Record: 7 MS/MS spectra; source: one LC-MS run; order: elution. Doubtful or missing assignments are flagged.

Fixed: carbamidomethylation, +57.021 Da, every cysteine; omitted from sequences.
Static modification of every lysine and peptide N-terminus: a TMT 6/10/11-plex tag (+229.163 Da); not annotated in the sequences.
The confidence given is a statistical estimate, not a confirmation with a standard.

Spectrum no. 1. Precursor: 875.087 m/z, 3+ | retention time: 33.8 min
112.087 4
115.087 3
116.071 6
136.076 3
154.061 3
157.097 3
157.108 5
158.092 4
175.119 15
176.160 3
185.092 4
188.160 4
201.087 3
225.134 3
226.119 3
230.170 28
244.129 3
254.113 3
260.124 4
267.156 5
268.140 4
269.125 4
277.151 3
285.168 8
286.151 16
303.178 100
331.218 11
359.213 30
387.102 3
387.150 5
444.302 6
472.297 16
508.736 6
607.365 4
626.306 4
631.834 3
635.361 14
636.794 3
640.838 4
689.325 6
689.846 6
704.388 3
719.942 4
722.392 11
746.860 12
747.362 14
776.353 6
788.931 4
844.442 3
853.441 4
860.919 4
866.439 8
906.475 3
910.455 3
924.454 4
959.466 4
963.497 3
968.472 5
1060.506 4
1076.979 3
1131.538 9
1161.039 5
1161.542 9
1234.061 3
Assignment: ELYSPSGE[Methyl]RDDAGQVSPSSDQR
Probability: 70%
Runners-up: ELYSPSGER[Methyl]DDAGQVSPSSDQR, probability 10%
Positional isomers that this scan does not fully resolve.
Explained peaks for the first candidate:
112.087 4 imm(R-NH3)
115.087 3 none
116.071 6 none
136.076 3 imm(Y)
154.061 3 none
157.097 3 int. SP-CO
157.108 5 y(1)-H2O
158.092 4 y(1)-NH3
175.119 15 y(1)
176.160 3 none
185.092 4 int. SP
188.160 4 none
201.087 3 int. GE[Methyl]
225.134 3 none
226.119 3 none
230.170 28 cleaved tag
244.129 3 none
254.113 3 none
260.124 4 none
267.156 5 none
268.140 4 none
269.125 4 none
277.151 3 none
285.168 8 y(2)-H2O
286.151 16 y(2)-NH3
303.178 100 y(2)
331.218 11 a(1)
359.213 30 b(1)
387.102 3 none
387.150 5 int. PSSD
444.302 6 a(2)
472.297 16 b(2)
508.736 6 none
607.365 4 a(3)
626.306 4 none
631.834 3 b(9) 2+
635.361 14 b(3)
636.794 3 none
640.838 4 none
689.325 6 y(6)
689.846 6 none
704.388 3 b(4)-H2O
719.942 4 none
722.392 11 b(4)
746.860 12 b(11) 2+
747.362 14 b(11) 2+ iso1
776.353 6 y(7)
788.931 4 none
844.442 3 none
853.441 4 none
860.919 4 none
866.439 8 none
906.475 3 b(6)
910.455 3 none
924.454 4 b(15) 2+
959.466 4 none
963.497 3 b(7)
968.472 5 none
1060.506 4 y(10)
1076.979 3 none
1131.538 9 y(11)
1161.039 5 b(20) 2+
1161.542 9 b(20) 2+ iso1
1234.061 3 none

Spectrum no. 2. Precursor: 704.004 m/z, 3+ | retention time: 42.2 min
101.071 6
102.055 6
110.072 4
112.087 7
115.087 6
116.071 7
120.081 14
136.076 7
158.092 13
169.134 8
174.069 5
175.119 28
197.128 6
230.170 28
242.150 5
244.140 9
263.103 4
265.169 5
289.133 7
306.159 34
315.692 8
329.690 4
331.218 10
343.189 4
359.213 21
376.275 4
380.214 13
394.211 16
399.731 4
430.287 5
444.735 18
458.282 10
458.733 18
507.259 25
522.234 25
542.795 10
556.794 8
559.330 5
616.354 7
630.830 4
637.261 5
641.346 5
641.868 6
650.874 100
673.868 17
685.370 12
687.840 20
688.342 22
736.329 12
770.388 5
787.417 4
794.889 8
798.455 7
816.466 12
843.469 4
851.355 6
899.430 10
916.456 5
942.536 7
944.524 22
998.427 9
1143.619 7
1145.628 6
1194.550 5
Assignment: ERE[Methyl]EEPVFDVDSEMR
Probability: 40%
Runners-up: ER[Methyl]EEEPVFDVDSEMR, probability 30%; E[Methyl]REEEPVFDVDSEMR, probability 15%
Positional isomers that this scan does not fully resolve.
Explained peaks for the first candidate:
101.071 6 none
102.055 6 imm(E)
110.072 4 none
112.087 7 imm(R-NH3)
115.087 6 none
116.071 7 none
120.081 14 imm(F)
136.076 7 none
158.092 13 y(1)-NH3
169.134 8 int. PV-CO
174.069 5 none
175.119 28 y(1)
197.128 6 int. PV
230.170 28 cleaved tag
242.150 5 none
244.140 9 none
263.103 4 int. FD
265.169 5 none
289.133 7 y(2)-NH3
306.159 34 y(2)
315.692 8 none
329.690 4 b(3) 2+
331.218 10 a(1)
343.189 4 none
359.213 21 b(1)
376.275 4 none
380.214 13 none
394.211 16 b(4) 2+
399.731 4 none
430.287 5 none
444.735 18 none
458.282 10 none
458.733 18 b(5) 2+
507.259 25 b(6) 2+
522.234 25 y(4)
542.795 10 none
556.794 8 b(7) 2+
559.330 5 none
616.354 7 none
630.830 4 none
637.261 5 y(5)
641.346 5 b(3)-NH3
641.868 6 none
650.874 100 none
673.868 17 none
685.370 12 none
687.840 20 b(9) 2+
688.342 22 b(9) 2+ iso1
736.329 12 y(6)
770.388 5 b(4)-NH3
787.417 4 b(4)
794.889 8 b(11) 2+
798.455 7 none
816.466 12 none
843.469 4 none
851.355 6 y(7)
899.430 10 b(5)-NH3
916.456 5 b(5)
942.536 7 none
944.524 22 none
998.427 9 y(8)
1143.619 7 none
1145.628 6 none
1194.550 5 y(10)

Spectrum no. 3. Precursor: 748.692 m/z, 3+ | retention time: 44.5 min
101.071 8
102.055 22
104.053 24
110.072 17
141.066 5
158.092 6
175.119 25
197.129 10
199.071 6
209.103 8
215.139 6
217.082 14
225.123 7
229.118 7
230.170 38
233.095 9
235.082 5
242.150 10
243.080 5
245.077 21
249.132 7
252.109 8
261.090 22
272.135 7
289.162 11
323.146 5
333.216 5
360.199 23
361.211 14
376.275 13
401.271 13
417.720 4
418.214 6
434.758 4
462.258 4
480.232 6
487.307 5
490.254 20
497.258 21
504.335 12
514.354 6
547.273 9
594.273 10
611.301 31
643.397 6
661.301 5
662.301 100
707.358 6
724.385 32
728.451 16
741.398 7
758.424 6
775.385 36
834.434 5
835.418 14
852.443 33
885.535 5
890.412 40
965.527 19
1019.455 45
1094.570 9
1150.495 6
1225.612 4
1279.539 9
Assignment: MEGDLN[Deamidated]EMEIQLNHANR
Probability: 99%
Runners-up: none found
Theoretical neutral mass: 2243.0514 Da | Share of listed intensity explained: 84%
Explained peaks:
101.071 8 imm(Q)
102.055 22 imm(E)
104.053 24 imm(M)
110.072 17 imm(H)
141.066 5 none
158.092 6 y(1)-NH3
175.119 25 y(1)
197.129 10 none
199.071 6 none
209.103 8 int. HA
215.139 6 none
217.082 14 int. N[Deamidated]E-CO
225.123 7 none
229.118 7 int. DL
230.170 38 cleaved tag
233.095 9 int. EM-CO
235.082 5 none
242.150 10 int. IQ
243.080 5 int. EM-H2O
245.077 21 int. N[Deamidated]E
249.132 7 y(4) 2+
252.109 8 int. NH
261.090 22 int. EM
272.135 7 y(2)-NH3
289.162 11 y(2)
323.146 5 int. NHA
333.216 5 a(1)
360.199 23 y(3)
361.211 14 b(1)
376.275 13 none
401.271 13 none
417.720 4 none
418.214 6 y(7)-NH3 2+
434.758 4 none
462.258 4 a(2)
480.232 6 y(4)-NH3
487.307 5 none
490.254 20 b(2)
497.258 21 y(4)
504.335 12 none
514.354 6 none
547.273 9 b(3)
594.273 10 y(5)-NH3
611.301 31 y(5)
643.397 6 none
661.301 5 none
662.301 100 b(4)
707.358 6 y(6)-NH3
724.385 32 y(6)
728.451 16 none
741.398 7 none
758.424 6 none
775.385 36 b(5)
834.434 5 none
835.418 14 y(7)-NH3
852.443 33 y(7)
885.535 5 none
890.412 40 b(6)
965.527 19 y(8)
1019.455 45 b(7)
1094.570 9 y(9)
1150.495 6 b(8)
1225.612 4 y(10)
1279.539 9 b(9)

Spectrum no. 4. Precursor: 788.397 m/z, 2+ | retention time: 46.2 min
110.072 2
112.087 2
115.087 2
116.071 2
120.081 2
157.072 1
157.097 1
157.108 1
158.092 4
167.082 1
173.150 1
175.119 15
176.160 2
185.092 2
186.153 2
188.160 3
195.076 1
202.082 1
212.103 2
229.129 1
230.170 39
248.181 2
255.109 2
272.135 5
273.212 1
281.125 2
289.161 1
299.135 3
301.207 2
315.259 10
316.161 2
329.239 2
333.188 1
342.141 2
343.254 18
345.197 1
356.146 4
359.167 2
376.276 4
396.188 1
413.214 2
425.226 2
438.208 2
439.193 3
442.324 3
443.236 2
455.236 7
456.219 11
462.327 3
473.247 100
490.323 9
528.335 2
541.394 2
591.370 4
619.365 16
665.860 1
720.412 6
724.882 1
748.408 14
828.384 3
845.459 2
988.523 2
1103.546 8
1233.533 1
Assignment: LFEEPE[Methyl]DPSNR
Probability: 90%
Runners-up: none found
Theoretical neutral mass: 1574.7779 Da | Share of listed intensity explained: 84%
Explained peaks:
110.072 2 none
112.087 2 imm(R-NH3)
115.087 2 none
116.071 2 none
120.081 2 imm(F)
157.072 1 none
157.097 1 int. PS-CO
157.108 1 y(1)-H2O
158.092 4 y(1)-NH3
167.082 1 int. PS-H2O
173.150 1 none
175.119 15 y(1)
176.160 2 none
185.092 2 int. PS
186.153 2 none
188.160 3 none
195.076 1 none
202.082 1 int. SN
212.103 2 none
229.129 1 none
230.170 39 cleaved tag
248.181 2 none
255.109 2 none
272.135 5 y(2)-NH3
273.212 1 none
281.125 2 int. PSN-H2O
289.161 1 y(2)
299.135 3 int. PSN
301.207 2 none
315.259 10 a(1)
316.161 2 none
329.239 2 none
333.188 1 none
342.141 2 none
343.254 18 b(1)
345.197 1 none
356.146 4 int. EEP
359.167 2 y(3)-NH3
376.276 4 none
396.188 1 none
413.214 2 none
425.226 2 none
438.208 2 none
439.193 3 none
442.324 3 none
443.236 2 none
455.236 7 y(4)-H2O
456.219 11 y(4)-NH3
462.327 3 a(2)
473.247 100 y(4)
490.323 9 b(2)
528.335 2 none
541.394 2 none
591.370 4 a(3)
619.365 16 b(3)
665.860 1 none
720.412 6 a(4)
724.882 1 none
748.408 14 b(4)
828.384 3 y(7)
845.459 2 b(5)
988.523 2 b(6)
1103.546 8 b(7)
1233.533 1 y(10)

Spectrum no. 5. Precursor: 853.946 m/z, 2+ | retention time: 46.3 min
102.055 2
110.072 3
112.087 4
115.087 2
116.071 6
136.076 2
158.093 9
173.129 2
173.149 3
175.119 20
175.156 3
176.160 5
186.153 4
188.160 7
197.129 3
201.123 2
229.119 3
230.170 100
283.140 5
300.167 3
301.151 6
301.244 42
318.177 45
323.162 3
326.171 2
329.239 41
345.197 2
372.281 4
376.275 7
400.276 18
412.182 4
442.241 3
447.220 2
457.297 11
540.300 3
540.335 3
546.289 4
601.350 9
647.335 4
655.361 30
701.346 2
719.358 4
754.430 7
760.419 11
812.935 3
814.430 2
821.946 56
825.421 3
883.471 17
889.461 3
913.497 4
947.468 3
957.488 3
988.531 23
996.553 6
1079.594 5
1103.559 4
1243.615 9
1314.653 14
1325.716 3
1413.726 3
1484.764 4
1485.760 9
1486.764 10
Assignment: VAGM[Oxidation]DVELTVEE[Methyl]R
Probability: 90%
Runners-up: none found
Theoretical neutral mass: 1705.8759 Da | Share of listed intensity explained: 81%
Explained peaks:
102.055 2 imm(E)
110.072 3 none
112.087 4 imm(R-NH3)
115.087 2 none
116.071 6 none
136.076 2 none
158.093 9 y(1)-NH3
173.129 2 int. TV-CO
173.149 3 none
175.119 20 y(1)
175.156 3 none
176.160 5 none
186.153 4 none
188.160 7 none
197.129 3 none
201.123 2 int. TV
229.119 3 int. VE
230.170 100 cleaved tag
283.140 5 none
300.167 3 y(2)-H2O
301.151 6 y(2)-NH3
301.244 42 a(1)
318.177 45 y(2)
323.162 3 none
326.171 2 none
329.239 41 b(1)
345.197 2 none
372.281 4 a(2)
376.275 7 none
400.276 18 b(2)
412.182 4 none
442.241 3 none
447.220 2 y(3)
457.297 11 b(3)
540.300 3 none
540.335 3 b(4)-CH4SO
546.289 4 y(4)
601.350 9 none
647.335 4 y(5)
655.361 30 b(5)-CH4SO
701.346 2 b(5)-H2O
719.358 4 b(5)
754.430 7 b(6)-CH4SO
760.419 11 y(6)
812.935 3 none
814.430 2 none
821.946 56 prec-CH4SO 2+
825.421 3 none
883.471 17 b(7)-CH4SO
889.461 3 y(7)
913.497 4 none
947.468 3 b(7)
957.488 3 none
988.531 23 y(8)
996.553 6 b(8)-CH4SO
1079.594 5 none
1103.559 4 y(9)
1243.615 9 y(11)-CH4SO
1314.653 14 y(12)-CH4SO
1325.716 3 b(11)-CH4SO
1413.726 3 none
1484.764 4 none
1485.760 9 none
1486.764 10 none

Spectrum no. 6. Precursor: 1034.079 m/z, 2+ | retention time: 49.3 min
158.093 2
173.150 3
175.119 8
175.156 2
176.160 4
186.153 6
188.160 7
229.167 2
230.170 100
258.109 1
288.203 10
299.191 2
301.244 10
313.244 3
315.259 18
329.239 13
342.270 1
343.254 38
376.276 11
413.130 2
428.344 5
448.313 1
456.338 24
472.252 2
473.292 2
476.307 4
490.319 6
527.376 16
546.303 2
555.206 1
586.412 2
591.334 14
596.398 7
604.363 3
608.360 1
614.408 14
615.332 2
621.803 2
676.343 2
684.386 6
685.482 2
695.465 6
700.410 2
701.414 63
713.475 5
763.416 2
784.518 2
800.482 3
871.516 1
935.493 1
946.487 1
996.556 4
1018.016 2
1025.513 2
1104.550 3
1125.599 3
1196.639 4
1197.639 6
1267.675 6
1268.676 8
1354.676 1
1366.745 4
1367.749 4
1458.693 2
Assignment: LIASVAD[Dehydrated]DEAAVPNNK
Probability: 45%
Runners-up: LIASVADD[Dehydrated]EAAVPNNK, probability 45%
Positional isomers that this scan does not fully resolve.
Explained peaks for the first candidate:
158.093 2 none
173.150 3 none
175.119 8 none
175.156 2 none
176.160 4 none
186.153 6 none
188.160 7 none
229.167 2 none
230.170 100 cleaved tag
258.109 1 none
288.203 10 none
299.191 2 none
301.244 10 none
313.244 3 none
315.259 18 a(1)
329.239 13 none
342.270 1 none
343.254 38 b(1)
376.276 11 y(1)
413.130 2 int. AD[Dehydrated]DE
428.344 5 a(2)
448.313 1 none
456.338 24 b(2)
472.252 2 none
473.292 2 y(2)-NH3
476.307 4 none
490.319 6 y(2)
527.376 16 b(3)
546.303 2 none
555.206 1 none
586.412 2 a(4)
591.334 14 none
596.398 7 b(4)-H2O
604.363 3 y(3)
608.360 1 none
614.408 14 b(4)
615.332 2 none
621.803 2 none
676.343 2 none
684.386 6 y(4)-NH3
685.482 2 a(5)
695.465 6 b(5)-H2O
700.410 2 none
701.414 63 y(4)
713.475 5 b(5)
763.416 2 none
784.518 2 b(6)
800.482 3 y(5)
871.516 1 y(6)
935.493 1 none
946.487 1 none
996.556 4 b(8)
1018.016 2 none
1025.513 2 none
1104.550 3 none
1125.599 3 b(9)
1196.639 4 b(10)
1197.639 6 b(10) iso1
1267.675 6 b(11)
1268.676 8 b(11) iso1
1354.676 1 y(11)
1366.745 4 b(12)
1367.749 4 b(12) iso1
1458.693 2 none

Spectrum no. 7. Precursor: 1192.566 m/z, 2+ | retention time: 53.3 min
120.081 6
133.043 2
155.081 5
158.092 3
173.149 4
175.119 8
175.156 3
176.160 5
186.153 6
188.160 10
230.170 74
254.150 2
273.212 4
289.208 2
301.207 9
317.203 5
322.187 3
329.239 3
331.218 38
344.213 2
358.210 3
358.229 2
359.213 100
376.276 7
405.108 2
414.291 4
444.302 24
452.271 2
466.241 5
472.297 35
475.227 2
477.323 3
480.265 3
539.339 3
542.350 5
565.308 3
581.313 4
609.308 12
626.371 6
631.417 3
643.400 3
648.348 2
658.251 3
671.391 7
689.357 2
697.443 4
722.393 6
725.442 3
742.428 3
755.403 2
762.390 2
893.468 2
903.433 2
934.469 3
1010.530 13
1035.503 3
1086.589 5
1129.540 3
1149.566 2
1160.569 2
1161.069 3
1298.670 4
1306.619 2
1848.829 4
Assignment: EIPGVCEN[Deamidated]GVCINM[Oxidation]VGSFR
Probability: 95%
Runners-up: none found
Theoretical neutral mass: 2383.1173 Da | Share of listed intensity explained: 69%
Explained peaks:
120.081 6 imm(F)
133.043 2 imm(C(cam))
155.081 5 int. PG
158.092 3 y(1)-NH3
173.149 4 none
175.119 8 y(1)
175.156 3 none
176.160 5 none
186.153 6 none
188.160 10 none
230.170 74 cleaved tag
254.150 2 int. PGV
273.212 4 none
289.208 2 none
301.207 9 none
317.203 5 none
322.187 3 y(2)
329.239 3 none
331.218 38 a(1)
344.213 2 none
358.210 3 none
358.229 2 none
359.213 100 b(1)
376.276 7 none
405.108 2 int. CEN[Deamidated]
414.291 4 none
444.302 24 a(2)
452.271 2 none
466.241 5 y(4)
472.297 35 b(2)
475.227 2 none
477.323 3 none
480.265 3 none
539.339 3 none
542.350 5 none
565.308 3 y(5)
581.313 4 none
609.308 12 none
626.371 6 b(4)
631.417 3 none
643.400 3 none
648.348 2 y(6)-CH4SO
658.251 3 int. PGVCEN[Deamidated]
671.391 7 none
689.357 2 none
697.443 4 a(5)
722.393 6 none
725.442 3 b(5)
742.428 3 none
755.403 2 none
762.390 2 y(7)-CH4SO
893.468 2 none
903.433 2 none
934.469 3 none
1010.530 13 none
1035.503 3 y(9)-CH4SO
1086.589 5 none
1129.540 3 b(8)
1149.566 2 none
1160.569 2 prec-CH4SO 2+
1161.069 3 prec-CH4SO 2+ iso1
1298.670 4 none
1306.619 2 y(12)-CH4SO
1848.829 4 y(17)-CH4SO

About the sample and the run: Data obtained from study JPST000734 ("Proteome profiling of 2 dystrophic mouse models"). The analysed material came from Mus musculus. Conditions of this sample: strain: C57BL/6 background; material: tibialis anterior muscle; health: mixed: healthy and Duchenne muscular dystrophy models; time: 16 weeks of age; multiplexed genotypes: wild type, mdx, mdx52 (3 mice each); fraction: IEF fraction 22. Digestion of the proteins employed trypsin. Instrument: Q Exactive (fragmentation by HCD).